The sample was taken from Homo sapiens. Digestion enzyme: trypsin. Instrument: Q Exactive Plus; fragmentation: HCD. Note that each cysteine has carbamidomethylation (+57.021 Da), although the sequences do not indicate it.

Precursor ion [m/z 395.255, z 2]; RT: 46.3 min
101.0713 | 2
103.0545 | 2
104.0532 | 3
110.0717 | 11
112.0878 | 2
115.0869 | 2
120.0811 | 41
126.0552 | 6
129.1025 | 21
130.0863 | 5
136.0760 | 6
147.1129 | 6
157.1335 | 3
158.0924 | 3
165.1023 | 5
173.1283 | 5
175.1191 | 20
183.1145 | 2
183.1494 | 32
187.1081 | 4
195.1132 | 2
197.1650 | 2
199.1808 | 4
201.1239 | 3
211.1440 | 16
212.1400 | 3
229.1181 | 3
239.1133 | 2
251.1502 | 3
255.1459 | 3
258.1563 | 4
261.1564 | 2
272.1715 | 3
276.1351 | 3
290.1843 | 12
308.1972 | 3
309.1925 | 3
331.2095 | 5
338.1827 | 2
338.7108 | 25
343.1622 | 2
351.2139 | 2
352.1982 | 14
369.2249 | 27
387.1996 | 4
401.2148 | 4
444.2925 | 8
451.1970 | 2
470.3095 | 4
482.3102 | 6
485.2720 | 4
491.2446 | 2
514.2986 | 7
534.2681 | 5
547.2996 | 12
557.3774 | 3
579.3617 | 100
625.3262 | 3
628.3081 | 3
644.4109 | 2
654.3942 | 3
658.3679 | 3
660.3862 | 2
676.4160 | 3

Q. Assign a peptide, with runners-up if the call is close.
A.
#1 LPPLPPR [99%]

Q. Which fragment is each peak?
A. 112.0878: imm(R-NH3), 158.0924: y_1-NH3, 175.1191: y_1, 183.1494: a_2, 195.1132: int PP, 211.1440: b_2, 255.1459: y_2-NH3, 272.1715: y_2, 290.1843: y_5²⁺, 308.1972: b_3, 338.7108: y_6²⁺, 351.2139: y_3-H2O, 352.1982: y_3-NH3, 369.2249: y_3, 482.3102: y_4, 579.3617: y_5, 676.4160: y_6